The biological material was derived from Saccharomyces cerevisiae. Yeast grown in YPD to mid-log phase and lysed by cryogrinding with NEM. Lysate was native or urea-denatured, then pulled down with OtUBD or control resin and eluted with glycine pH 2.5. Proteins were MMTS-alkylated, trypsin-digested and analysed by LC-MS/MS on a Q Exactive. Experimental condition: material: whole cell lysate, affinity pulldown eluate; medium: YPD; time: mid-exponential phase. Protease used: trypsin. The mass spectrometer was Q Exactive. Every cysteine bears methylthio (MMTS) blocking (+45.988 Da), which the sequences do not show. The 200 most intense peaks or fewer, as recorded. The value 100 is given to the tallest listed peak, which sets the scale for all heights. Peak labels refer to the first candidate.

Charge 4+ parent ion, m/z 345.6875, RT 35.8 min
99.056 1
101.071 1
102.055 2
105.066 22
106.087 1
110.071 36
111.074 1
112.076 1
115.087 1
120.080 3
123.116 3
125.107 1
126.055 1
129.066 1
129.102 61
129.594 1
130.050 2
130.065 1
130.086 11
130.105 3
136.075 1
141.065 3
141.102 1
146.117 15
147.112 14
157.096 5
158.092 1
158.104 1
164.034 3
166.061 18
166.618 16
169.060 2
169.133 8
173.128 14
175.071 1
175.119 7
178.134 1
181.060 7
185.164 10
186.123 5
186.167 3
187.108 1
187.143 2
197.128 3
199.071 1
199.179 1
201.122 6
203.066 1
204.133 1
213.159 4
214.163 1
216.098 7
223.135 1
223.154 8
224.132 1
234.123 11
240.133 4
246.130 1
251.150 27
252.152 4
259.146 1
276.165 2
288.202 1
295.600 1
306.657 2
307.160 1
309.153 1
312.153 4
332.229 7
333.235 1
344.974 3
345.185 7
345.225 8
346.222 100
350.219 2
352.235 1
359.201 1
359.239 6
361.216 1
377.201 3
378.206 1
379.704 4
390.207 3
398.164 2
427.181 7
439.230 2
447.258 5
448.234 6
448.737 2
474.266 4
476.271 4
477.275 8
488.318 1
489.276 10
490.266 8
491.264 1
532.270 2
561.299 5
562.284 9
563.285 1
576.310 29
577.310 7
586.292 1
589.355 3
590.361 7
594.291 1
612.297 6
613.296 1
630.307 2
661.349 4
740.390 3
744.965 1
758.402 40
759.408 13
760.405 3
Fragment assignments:
mz,ion
101.071,imm. Q
110.071,imm. H
111.074,imm. H isotope
129.102,y_1-H2O
129.594,y_2-NH3 2+
130.086,y_1-NH3
147.112,y_1
158.104,y_3-NH3 2+
166.618,y_3 2+
199.071,b_2-NH3
216.098,b_2
224.132,y_4 2+
312.153,internal-PVD
332.229,y_3
333.235,y_3 isotope
350.219,internal-VIH
379.704,y_7 2+
427.181,internal-PVDD
439.230,y_8-H2O 2+
447.258,y_4
448.234,y_8 2+
448.737,y_8 2+ isotope
562.284,y_5
563.285,y_5 isotope
612.297,internal-PVDDGK
613.296,internal-PVDDGK isotope
661.349,y_6
740.390,y_7-H2O
758.402,y_7
759.408,y_7 isotope
760.405,y_7 2nd isotope
Plausible peptides:
1. SQGVIHPVDDGKK (0.99)
Modified residues: none; Formula: C59H98N18O20; Bonds covered: 8 of 12; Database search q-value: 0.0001; Taxon: Saccharomyces cerevisiae; Precursor neutral mass: 1378.721 Da